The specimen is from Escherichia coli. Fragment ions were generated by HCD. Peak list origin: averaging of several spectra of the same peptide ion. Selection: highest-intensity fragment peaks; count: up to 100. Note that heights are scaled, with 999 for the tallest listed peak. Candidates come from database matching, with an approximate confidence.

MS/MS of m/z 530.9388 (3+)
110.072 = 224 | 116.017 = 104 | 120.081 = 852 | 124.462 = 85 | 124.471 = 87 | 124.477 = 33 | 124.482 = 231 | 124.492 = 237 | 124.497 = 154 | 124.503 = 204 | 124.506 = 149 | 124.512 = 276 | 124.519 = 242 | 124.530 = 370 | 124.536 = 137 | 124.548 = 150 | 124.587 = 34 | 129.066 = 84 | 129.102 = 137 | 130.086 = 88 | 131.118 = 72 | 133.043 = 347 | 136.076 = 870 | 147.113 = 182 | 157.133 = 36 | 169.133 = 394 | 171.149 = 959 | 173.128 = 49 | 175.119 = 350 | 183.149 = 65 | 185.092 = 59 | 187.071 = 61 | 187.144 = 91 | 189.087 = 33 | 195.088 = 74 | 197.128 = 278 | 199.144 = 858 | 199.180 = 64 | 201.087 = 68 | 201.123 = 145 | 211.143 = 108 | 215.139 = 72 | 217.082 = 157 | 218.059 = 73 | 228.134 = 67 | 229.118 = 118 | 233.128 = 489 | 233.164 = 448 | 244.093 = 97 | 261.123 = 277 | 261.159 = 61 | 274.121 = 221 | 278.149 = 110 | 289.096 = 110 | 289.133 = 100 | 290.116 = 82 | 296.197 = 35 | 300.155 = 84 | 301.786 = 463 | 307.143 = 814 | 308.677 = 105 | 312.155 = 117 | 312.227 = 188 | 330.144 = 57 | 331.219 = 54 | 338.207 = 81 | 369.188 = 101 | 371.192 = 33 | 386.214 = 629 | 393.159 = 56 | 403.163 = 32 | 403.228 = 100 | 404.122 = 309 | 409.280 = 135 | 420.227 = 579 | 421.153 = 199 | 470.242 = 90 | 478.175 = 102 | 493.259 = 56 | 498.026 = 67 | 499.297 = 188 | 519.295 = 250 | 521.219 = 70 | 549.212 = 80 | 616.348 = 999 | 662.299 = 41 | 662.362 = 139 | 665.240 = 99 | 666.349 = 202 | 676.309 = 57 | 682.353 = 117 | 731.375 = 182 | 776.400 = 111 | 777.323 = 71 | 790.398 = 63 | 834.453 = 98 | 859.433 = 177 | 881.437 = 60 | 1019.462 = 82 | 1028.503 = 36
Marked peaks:
147.11,y1
307.14,y2
420.23,y3
519.30,y4
616.35,y5
308.68,y5^2
731.38,y6
859.43,y8
1019.46,y9
199.14,b2
312.23,b3
409.28,b4
129.10,y1-18
130.09,y1-17
289.13,y2-18
290.12,y2-17
171.15,a2
244.09,internal GAD
289.10,internal C[Carbamidomethyl]GA
312.16,internal DPV
404.12,internal C[Carbamidomethyl]GAD
421.15,internal PYC[Carbamidomethyl]
470.24,internal PVLC[Carbamidomethyl]
478.18,internal PYC[Carbamidomethyl]G
549.21,internal PYC[Carbamidomethyl]GA
133.04,immonium C(cam)
136.08,immonium Y
Best candidate: VVLPYC[Carbamidomethyl]GADPVLC[Carbamidomethyl]K, 99%
Theoretical neutral mass: 1589.7946 Da | Bonds covered: 11 of 13 | Residues whose order the peaks leave open: G7-A8